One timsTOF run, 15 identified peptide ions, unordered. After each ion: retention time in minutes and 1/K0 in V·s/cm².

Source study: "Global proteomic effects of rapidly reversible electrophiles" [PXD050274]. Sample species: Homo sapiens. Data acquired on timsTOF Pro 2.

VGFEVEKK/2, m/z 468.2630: 20.0 min, 1/K0 0.792
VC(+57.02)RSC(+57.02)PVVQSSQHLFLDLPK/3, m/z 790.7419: 33.8 min, 1/K0 1.024
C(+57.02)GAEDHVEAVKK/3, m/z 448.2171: 14.1 min, 1/K0 0.710
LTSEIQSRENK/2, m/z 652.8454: 15.7 min, 1/K0 0.922
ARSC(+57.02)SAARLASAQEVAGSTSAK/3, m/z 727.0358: 19.9 min, 1/K0 0.910
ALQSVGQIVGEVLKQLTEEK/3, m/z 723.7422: 56.6 min, 1/K0 0.954
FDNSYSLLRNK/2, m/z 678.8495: 26.8 min, 1/K0 0.976
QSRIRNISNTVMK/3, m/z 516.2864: 19.9 min, 1/K0 0.787
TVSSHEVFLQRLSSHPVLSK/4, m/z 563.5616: 28.7 min, 1/K0 0.845
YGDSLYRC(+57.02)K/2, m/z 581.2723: 19.5 min, 1/K0 0.885
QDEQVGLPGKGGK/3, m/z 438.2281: 18.7 min, 1/K0 0.738
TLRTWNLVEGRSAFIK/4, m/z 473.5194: 32.8 min, 1/K0 0.814
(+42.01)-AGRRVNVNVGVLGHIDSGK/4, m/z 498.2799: 29.2 min, 1/K0 0.810
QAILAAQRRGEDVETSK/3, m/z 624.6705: 18.9 min, 1/K0 0.859
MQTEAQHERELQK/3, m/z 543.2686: 14.3 min, 1/K0 0.749